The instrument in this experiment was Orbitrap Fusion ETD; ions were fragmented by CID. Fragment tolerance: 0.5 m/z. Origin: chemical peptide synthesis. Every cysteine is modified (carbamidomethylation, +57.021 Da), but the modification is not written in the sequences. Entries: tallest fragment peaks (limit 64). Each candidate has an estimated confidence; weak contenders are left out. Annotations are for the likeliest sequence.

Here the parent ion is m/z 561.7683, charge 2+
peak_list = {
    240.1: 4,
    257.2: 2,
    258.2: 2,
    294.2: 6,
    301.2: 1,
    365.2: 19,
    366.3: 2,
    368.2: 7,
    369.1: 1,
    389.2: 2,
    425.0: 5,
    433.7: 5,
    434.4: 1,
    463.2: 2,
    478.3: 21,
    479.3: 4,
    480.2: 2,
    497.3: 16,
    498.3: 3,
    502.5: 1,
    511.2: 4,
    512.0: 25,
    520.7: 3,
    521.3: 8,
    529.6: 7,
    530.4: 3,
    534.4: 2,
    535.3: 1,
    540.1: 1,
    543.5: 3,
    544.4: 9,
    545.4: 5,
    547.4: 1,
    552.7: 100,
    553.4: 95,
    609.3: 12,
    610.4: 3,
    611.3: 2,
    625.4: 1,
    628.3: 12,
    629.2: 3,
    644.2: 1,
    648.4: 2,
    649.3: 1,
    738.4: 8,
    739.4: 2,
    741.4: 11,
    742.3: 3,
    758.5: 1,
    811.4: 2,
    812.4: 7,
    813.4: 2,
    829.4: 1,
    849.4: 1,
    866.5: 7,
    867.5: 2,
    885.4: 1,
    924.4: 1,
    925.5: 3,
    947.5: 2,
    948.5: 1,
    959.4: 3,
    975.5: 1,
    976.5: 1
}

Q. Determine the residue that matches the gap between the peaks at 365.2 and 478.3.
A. The gap is 113.1, which matches leucine or isoleucine (L/I), residue mass 113.1.

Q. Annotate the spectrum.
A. 240.1 (b2-NH3); 294.2 (y2); 365.2 (y3); 366.3 (y3 13C); 368.2 (b3-NH3); 369.1 (b3-NH3 13C); 433.7 (y7^2+); 478.3 (y4); 479.3 (y4 13C); 497.3 (b4-NH3); 498.3 (b4-NH3 13C); 552.7 (prec-H2O^2+); 609.3 (y5); 610.4 (y5 13C); 628.3 (b5-NH3); 629.2 (b5-NH3 13C); 738.4 (y6); 739.4 (y6 13C); 741.4 (b6-NH3); 742.3 (b6-NH3 13C); 812.4 (b7-NH3); 813.4 (b7-NH3 13C); 866.5 (y7); 867.5 (y7 13C); 959.4 (b8-NH3)

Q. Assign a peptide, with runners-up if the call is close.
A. QQQEMLAM[Oxidation]K
Estimated confidence: high, 99%

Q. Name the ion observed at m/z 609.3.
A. The m/z 609.3 peak is y5, meaning the last 5 residues (MLAMK), charge 1+.

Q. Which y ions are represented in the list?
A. y2, y3, y4, y5, y6 and y7.